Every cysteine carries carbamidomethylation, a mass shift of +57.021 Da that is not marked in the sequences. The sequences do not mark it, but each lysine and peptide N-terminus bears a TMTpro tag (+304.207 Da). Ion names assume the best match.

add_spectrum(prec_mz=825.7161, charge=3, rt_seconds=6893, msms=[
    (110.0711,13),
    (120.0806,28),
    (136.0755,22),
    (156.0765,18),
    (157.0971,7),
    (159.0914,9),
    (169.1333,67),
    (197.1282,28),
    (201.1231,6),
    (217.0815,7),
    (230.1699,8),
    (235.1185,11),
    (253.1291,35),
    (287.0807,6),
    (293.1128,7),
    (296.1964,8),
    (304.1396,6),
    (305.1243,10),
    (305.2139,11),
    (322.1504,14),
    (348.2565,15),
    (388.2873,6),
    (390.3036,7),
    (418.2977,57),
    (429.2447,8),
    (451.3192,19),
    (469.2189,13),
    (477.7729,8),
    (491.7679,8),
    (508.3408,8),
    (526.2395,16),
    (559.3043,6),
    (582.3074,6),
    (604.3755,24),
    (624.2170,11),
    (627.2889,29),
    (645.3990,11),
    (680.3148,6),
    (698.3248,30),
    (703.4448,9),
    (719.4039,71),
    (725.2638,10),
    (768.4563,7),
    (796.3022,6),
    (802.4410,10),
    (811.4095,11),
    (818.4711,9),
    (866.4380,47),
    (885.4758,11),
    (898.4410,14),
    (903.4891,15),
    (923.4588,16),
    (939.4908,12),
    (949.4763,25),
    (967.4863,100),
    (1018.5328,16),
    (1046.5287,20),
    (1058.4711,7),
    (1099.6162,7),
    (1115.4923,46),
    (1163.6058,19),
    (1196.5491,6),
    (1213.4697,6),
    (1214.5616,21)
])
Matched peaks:
| m/z | ion |
|---|---|
| 156.0765 | y1 |
| 253.1291 | y2 |
| 624.2170 | y5 |
| 725.2638 | y6 |
| 796.3022 | y7 |
| 1213.4697 | y11 |
| 418.2977 | b1 |
| 604.3755 | b2 |
| 719.4039 | b3 |
| 866.4380 | b4 |
| 967.4863 | b5 |
| 1163.6058 | b7 |
| 235.1185 | y2-H2O |
| 322.1504 | y3-H3PO4 |
| 469.2189 | y4-H3PO4 |
| 526.2395 | y5-H3PO4 |
| 627.2889 | y6-H3PO4 |
| 698.3248 | y7-H3PO4 |
| 811.4095 | y8-H3PO4 |
| 898.4410 | y9-H3PO4 |
| 1058.4711 | y10-H3PO4 |
| 1115.4923 | y11-H3PO4 |
| 1214.5616 | y12-H3PO4 |
| 802.4410 | b4-CH4SO |
| 903.4891 | b5-CH4SO |
| 949.4763 | b5-H2O |
| 1046.5287 | b6-H2O |
| 1099.6162 | b7-CH4SO |
| 390.3036 | a1 |
| 939.4908 | a5 |
| 157.0971 | internal VG |
| 169.1333 | internal PV-CO |
| 197.1282 | internal PV |
| 201.1231 | internal SL |
| 296.1964 | internal PVV |
| 110.0711 | imm H |
| 120.0806 | imm F |
| 159.0914 | imm W |
| 305.2139 | tag ion |
Proposed sequence: IWDM[Oxidation]TPVVGCSLATGFS[Phospho]PH
Estimated confidence: 99%
Modified residues: oxidation on M4 and phosphorylation on S17; Theoretical neutral mass: 2474.1336 Da; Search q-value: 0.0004; Source protein: WD repeat and FYVE domain-containing protein 1 (Wdfy1, A0A0G2K3L8); Location: 392-410; Protein's organism: Rattus norvegicus; Order not fixed by the main ion series: P6-V7, G9-L12, G15-S17

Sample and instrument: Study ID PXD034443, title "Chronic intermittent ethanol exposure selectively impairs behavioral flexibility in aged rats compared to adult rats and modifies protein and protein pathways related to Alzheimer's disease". The sample is from Rattus norvegicus. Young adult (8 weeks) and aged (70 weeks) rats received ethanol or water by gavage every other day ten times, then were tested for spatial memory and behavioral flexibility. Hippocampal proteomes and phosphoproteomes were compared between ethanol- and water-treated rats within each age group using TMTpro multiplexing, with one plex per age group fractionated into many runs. Experimental condition: material: hippocampus; time: aged (70 weeks old at start); extract: phosphopeptide enrichment; tmt mix: ethanol gavage and water gavage rats; fraction: 4. Enzymatic digestion was performed using trypsin. Acquired on Q Exactive HF.